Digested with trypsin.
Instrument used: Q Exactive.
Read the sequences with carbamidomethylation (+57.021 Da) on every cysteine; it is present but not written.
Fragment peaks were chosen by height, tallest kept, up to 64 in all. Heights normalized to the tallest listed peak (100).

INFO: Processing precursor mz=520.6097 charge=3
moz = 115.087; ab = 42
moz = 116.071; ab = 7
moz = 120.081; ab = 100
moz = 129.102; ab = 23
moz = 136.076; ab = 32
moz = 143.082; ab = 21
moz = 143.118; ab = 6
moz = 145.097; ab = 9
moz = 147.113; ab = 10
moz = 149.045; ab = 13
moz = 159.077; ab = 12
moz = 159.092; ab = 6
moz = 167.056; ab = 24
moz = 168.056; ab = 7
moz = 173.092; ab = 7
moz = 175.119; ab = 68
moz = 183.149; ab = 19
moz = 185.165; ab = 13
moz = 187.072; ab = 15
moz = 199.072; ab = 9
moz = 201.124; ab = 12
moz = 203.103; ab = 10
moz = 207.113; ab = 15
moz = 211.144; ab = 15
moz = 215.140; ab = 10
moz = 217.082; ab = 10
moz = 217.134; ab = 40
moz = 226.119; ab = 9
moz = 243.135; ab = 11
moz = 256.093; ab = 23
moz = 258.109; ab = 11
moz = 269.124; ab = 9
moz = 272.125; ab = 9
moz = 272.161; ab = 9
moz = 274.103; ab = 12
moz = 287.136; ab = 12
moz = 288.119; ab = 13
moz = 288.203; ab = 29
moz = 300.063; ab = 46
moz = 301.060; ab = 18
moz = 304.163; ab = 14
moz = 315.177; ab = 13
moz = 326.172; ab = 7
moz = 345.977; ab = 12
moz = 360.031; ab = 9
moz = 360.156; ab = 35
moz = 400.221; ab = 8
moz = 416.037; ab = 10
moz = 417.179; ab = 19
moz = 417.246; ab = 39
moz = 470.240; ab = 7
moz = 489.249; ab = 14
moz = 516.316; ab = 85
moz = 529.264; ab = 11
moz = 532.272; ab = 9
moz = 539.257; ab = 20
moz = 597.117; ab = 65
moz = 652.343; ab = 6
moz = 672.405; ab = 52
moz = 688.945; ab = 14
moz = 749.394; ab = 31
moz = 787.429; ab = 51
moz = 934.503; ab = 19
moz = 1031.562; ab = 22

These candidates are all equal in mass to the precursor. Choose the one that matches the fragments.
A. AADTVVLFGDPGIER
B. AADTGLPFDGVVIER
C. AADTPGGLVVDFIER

B.

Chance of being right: 0.99
Peak assignments:
ion	m/z
imm. F	120.08
y4+	516.32
y1+	175.12
y6+	672.41
y7+	787.43
a2+	115.09
y3+	417.25
int PFD	360.16
int DTG-H2O	256.09
y9+	1031.56
b2+	143.08
y8+	934.50
int PFDG	417.18
int LP-CO	183.15
int AD	187.07
int LP	211.14
y2+	304.16
int ADT	288.12
int TG	159.08
int DTG	274.10
y2-NH3+	287.14
b3+	258.11
b6+	529.26
int IE	243.14
int DT	217.08
int IE-CO	215.14
int DGV	272.13
int DT-H2O	199.07
int TGL	272.16
y3-NH3+	400.22